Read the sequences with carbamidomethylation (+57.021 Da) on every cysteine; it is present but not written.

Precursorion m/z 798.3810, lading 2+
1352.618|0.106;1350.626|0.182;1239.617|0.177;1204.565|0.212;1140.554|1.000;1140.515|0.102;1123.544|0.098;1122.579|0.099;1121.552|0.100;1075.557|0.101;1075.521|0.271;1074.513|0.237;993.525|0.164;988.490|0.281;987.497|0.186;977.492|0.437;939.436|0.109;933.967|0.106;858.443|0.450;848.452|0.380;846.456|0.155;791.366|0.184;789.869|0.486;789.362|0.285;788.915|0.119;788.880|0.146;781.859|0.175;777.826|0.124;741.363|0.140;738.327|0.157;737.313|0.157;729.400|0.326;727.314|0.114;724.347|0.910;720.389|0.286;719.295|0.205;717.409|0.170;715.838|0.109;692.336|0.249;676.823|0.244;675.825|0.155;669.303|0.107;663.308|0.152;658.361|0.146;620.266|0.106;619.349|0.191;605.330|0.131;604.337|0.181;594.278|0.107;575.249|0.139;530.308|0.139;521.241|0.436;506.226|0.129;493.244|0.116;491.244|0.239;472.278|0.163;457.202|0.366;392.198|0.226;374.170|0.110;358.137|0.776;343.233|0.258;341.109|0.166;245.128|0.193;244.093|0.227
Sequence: unassigned
Measured neutral mass: 1594.747 Da

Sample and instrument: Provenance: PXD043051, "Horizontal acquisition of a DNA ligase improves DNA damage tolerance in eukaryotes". The sample material stems from Adineta vaga. Sample conditions: material: whole animal soluble protein extract. Peptides were produced with trypsin as the protease. The instrument was timsTOF Pro.